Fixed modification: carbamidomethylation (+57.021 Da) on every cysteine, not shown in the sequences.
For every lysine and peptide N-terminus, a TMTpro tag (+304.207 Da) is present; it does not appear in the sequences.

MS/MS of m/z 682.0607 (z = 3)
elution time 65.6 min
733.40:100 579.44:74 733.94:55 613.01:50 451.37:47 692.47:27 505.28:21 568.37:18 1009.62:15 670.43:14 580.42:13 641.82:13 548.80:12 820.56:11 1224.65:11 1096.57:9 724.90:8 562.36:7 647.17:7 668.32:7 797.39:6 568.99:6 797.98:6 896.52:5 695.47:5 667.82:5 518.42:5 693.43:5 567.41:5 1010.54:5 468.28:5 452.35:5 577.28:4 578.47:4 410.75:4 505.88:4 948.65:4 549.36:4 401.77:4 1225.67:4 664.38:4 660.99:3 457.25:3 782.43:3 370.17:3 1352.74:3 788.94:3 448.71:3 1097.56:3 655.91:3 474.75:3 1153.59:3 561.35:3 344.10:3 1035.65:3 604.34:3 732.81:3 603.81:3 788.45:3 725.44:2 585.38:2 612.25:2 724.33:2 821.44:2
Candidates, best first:
  YVGASNLSGAQLQK: 0.99
Mods: only the fixed ones
Chemical formula: C78[13C]14H152N20[15N]4O27
Precursor mass error: -0.3 ppm
Explained intensity: 71%
Backbone bonds with an ion: 12 of 13
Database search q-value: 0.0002
Protein's organism: Streptomyces formicae
Residues whose order the peaks leave open: G3-A4
Labelled peaks:
451.37: y1
579.44: y2
692.47: y3
820.56: y4
410.75: y4 2+
948.65: y6
1035.65: y7
518.42: y7 2+
468.28: b1
567.41: b2
695.47: b4
782.43: b5
896.52: b6
1009.62: b7
505.28: b7 2+
1096.57: b8
548.80: b8 2+
1153.59: b9
1224.65: b10
613.01: b10 2+
1352.74: b11
733.40: b12 2+
562.36: y2-NH3
568.37: b9-H2O 2+
452.35: y1 iso1
580.42: y2 iso1
693.43: y3 iso1
821.44: y4 iso1
1010.54: b7 iso1
1097.56: b8 iso1
1225.67: b10 iso1

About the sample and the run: Organism of origin: Streptomyces formicae. Recorded for this sample: material: whole-cell biomass; medium: SFM agar; time: 5 days growth. enzyme=trypsin. Spectra were acquired by CID fragmentation; the instrument was Orbitrap Eclipse. Fragment masses are of low resolution, good to about 0.5 m/z.